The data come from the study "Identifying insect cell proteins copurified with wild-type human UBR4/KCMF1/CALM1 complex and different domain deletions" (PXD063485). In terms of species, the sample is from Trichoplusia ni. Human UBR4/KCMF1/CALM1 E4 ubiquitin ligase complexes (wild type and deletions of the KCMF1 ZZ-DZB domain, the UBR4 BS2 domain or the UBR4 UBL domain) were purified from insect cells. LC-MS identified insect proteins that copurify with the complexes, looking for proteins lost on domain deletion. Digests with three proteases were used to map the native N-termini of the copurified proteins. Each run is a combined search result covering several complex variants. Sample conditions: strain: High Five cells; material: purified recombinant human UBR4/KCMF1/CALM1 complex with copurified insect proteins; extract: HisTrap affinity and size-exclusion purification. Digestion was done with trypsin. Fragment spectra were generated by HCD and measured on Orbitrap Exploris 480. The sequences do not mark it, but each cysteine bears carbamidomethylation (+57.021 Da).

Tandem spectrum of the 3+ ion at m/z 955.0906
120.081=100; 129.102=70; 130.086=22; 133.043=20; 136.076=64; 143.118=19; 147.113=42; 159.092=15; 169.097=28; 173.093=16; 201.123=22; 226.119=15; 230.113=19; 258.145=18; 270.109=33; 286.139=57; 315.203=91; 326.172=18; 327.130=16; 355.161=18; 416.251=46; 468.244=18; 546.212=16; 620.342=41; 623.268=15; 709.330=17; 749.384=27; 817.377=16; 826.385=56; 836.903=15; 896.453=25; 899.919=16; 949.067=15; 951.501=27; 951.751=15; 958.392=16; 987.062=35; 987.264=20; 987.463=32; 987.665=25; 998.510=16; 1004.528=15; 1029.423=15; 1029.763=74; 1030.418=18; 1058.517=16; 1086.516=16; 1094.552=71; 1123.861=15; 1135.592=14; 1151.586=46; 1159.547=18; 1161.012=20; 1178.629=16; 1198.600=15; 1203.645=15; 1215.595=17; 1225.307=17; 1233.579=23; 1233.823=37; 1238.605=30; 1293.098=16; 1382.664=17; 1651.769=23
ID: DGLFSLDDDSFPGDGSSGPTFEGFTPAK, good, 90%
Calculated monoisotopic mass: 2862.2508 Da; Matched intensity: 51%; Cleavages seen: 13 of 27; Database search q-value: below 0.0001; Protein match: AT-rich interactive domain-containing protein 4A isoform X2 (LOC113504862, A0A7E5WQX1); Position in protein: 978-1005; Species: Trichoplusia ni; Observed mass: 2862.250 Da; Order taken from the database: D1-L3, F4-S10, P12-D14, G15-S16, P19-T20, G23-F24, P26-A27
Peak annotations:
mz,ion
120.081,imm F
129.102,y1-H2O
130.086,y1-NH3
147.113,y1
169.097,int PA
201.123,y2-NH3
258.145,a3
270.109,int PGD
286.139,b3
315.203,y3
327.130,int PGDG
416.251,y4
620.342,y6
749.384,y7
817.377,y17-H2O++
826.385,y17++
896.453,y8
899.919,y18++
1094.552,y10
1151.586,y11
1238.605,y12
1382.664,y14
1651.769,y17